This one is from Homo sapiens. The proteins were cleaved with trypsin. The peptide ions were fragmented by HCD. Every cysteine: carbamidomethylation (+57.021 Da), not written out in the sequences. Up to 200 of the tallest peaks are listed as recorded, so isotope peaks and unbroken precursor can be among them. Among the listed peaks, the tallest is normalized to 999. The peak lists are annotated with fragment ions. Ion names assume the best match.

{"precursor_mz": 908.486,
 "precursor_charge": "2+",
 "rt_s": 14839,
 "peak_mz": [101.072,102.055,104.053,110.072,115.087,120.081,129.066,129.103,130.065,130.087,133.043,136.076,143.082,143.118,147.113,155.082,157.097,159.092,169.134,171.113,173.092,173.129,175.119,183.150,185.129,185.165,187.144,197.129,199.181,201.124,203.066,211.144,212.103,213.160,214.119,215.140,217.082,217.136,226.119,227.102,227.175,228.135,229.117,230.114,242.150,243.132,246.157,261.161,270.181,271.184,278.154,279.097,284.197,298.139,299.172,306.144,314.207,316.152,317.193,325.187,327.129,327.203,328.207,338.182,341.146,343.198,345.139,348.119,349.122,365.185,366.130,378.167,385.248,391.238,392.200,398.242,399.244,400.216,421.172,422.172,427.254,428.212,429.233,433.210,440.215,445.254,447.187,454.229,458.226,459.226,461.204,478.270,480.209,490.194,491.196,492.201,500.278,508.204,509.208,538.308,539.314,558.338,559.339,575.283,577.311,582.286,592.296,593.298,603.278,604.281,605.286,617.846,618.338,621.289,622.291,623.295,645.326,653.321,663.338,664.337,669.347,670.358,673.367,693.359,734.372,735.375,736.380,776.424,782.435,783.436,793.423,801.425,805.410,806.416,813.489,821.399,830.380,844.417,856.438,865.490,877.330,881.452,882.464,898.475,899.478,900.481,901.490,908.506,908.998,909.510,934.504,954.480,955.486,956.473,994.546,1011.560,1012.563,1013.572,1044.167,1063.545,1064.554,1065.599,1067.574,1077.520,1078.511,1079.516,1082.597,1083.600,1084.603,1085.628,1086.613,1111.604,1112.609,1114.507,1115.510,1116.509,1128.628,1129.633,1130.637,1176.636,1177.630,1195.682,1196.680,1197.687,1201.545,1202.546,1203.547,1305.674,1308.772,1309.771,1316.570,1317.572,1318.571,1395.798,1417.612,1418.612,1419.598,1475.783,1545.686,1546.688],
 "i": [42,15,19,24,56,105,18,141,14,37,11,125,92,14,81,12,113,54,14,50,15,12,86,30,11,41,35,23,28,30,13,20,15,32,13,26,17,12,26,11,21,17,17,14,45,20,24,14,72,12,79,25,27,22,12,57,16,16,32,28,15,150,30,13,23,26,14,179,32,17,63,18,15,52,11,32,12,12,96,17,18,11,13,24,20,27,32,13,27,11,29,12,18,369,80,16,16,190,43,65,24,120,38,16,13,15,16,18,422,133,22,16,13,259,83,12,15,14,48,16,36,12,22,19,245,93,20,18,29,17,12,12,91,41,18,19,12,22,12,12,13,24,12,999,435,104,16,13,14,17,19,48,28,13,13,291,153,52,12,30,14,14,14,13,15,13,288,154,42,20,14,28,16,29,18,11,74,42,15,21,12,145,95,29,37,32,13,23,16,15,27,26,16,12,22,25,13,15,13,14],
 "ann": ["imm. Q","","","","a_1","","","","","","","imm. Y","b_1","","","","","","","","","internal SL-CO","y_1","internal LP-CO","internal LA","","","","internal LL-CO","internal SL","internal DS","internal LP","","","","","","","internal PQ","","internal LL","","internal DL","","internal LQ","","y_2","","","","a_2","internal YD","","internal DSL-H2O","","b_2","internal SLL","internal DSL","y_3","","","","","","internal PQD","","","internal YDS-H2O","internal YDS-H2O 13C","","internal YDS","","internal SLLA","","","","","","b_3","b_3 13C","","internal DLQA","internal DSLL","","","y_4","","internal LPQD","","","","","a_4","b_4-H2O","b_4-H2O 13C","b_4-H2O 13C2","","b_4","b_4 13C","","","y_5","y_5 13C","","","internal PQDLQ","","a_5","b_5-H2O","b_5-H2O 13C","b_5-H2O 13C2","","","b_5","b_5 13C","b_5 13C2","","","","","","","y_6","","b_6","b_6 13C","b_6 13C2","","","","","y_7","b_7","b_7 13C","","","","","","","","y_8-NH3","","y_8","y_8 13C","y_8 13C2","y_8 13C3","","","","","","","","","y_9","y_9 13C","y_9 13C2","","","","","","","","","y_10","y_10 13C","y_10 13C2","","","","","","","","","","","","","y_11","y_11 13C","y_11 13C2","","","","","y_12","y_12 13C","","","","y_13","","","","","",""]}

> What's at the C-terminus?
Arginine, written R.

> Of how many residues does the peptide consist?
A total of 16 residues.

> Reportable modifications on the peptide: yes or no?
Yep: carbamylation on the N-terminus.

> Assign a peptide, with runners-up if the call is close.
[+43.0058]-VYDSLLALPQDLQAAR
Chance of being right: 99%

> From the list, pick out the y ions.
y1, y2, y3, y4, y5, y6, y7, y8, y9, y10, y11, y12 and y13.